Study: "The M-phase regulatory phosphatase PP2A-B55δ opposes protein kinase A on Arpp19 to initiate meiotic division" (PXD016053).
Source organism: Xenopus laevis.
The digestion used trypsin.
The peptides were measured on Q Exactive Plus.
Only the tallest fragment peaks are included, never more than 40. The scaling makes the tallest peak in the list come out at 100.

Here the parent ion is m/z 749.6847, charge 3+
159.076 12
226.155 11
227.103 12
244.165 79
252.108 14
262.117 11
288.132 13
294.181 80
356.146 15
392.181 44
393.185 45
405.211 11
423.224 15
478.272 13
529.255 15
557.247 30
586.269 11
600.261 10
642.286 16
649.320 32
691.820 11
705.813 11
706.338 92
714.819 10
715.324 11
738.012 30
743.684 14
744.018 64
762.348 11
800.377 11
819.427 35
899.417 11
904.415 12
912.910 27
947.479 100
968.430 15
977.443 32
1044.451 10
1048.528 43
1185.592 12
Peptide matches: {"ASFNHFDKDHTGALGPEEFK": "99%"}
Error: -3.1 ppm
Share of listed intensity explained: 73%
Cleavages seen: 10 of 19
Neutral mass: 2246.032 Da
Residues whose order the peaks leave open: A1-S2, F3-H5, F6-D9, G12-A13, P16-E17, F19-K20
Marked peaks:
ion	m/z
b2	159.08
int. PE	227.10
int. NH	252.11
int. FN	262.12
b3-H2O	288.13
y2	294.18
int. PEE	356.15
y3-H2O	405.21
y3	423.22
a5	529.26
b5	557.25
b10²⁺	600.26
y5	649.32
b13-H2O²⁺	705.81
y6	706.34
b13²⁺	714.82
b13²⁺ isotope	715.32
p-H2O³⁺	743.68
p-NH3³⁺	744.02
b14-H2O²⁺	762.35
y7	819.43
b17-NH3²⁺	904.42
b17²⁺	912.91
y9	947.48
b18-H2O²⁺	968.43
b18²⁺	977.44
b9-H2O	1044.45
y10	1048.53
y11	1185.59